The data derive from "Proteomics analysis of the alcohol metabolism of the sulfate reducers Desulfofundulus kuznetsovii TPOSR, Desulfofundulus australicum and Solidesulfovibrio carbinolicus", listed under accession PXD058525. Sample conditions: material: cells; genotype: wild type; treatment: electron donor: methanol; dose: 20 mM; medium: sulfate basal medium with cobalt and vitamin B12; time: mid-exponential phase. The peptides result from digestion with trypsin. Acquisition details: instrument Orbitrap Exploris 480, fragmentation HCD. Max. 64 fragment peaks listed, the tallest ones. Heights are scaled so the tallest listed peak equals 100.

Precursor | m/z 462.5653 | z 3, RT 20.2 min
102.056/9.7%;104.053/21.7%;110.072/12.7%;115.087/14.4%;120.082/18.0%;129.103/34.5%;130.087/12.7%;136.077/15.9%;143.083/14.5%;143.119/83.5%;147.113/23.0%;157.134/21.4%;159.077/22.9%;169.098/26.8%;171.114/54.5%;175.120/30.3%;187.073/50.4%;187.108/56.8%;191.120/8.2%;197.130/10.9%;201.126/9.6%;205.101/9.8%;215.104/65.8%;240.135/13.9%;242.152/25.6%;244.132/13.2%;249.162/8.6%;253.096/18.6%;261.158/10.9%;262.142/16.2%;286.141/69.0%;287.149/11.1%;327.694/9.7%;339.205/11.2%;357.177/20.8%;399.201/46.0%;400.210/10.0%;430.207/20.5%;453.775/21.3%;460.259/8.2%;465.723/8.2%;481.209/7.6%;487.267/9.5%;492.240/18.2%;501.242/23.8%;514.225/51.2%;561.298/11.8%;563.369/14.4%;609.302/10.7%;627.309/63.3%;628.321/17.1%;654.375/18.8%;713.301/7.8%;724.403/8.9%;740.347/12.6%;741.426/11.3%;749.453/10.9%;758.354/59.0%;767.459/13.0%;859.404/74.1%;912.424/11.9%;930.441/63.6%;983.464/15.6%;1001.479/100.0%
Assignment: VDAVAATMIDHDK (prob. 0.99)
Formula: C58H96N16O21S | Intensity explained: 76% | Neutral mass: 1384.674 Da
Labelled peaks:
102.056/9.7% unknown;104.053/21.7% imm. M;110.072/12.7% imm. H;115.087/14.4% int AA-CO;120.082/18.0% unknown;129.103/34.5% y1-H2O;130.087/12.7% y1-NH3;136.077/15.9% unknown;143.083/14.5% int AA;143.119/83.5% int AV-CO;147.113/23.0% y1;157.134/21.4% unknown;159.077/22.9% int DA-CO;169.098/26.8% unknown;171.114/54.5% int AV;175.120/30.3% unknown;187.073/50.4% int DA;187.108/56.8% a2;191.120/8.2% unknown;197.130/10.9% unknown;201.126/9.6% unknown;205.101/9.8% unknown;215.104/65.8% b2;240.135/13.9% unknown;242.152/25.6% int AVA;244.132/13.2% y2-H2O;249.162/8.6% unknown;253.096/18.6% int DH;261.158/10.9% unknown;262.142/16.2% y2;286.141/69.0% b3;287.149/11.1% unknown;327.694/9.7% unknown;339.205/11.2% unknown;357.177/20.8% int DAVA;399.201/46.0% y3;400.210/10.0% unknown;430.207/20.5% y7++;453.775/21.3% unknown;460.259/8.2% unknown;465.723/8.2% y8++;481.209/7.6% int IDHD;487.267/9.5% unknown;492.240/18.2% y9-H2O++;501.242/23.8% y9++;514.225/51.2% y4;561.298/11.8% unknown;563.369/14.4% unknown;609.302/10.7% y5-H2O;627.309/63.3% y5;628.321/17.1% unknown;654.375/18.8% unknown;713.301/7.8% unknown;724.403/8.9% unknown;740.347/12.6% y6-H2O;741.426/11.3% unknown;749.453/10.9% unknown;758.354/59.0% y6;767.459/13.0% unknown;859.404/74.1% y7;912.424/11.9% y8-H2O;930.441/63.6% y8;983.464/15.6% y9-H2O;1001.479/100.0% y9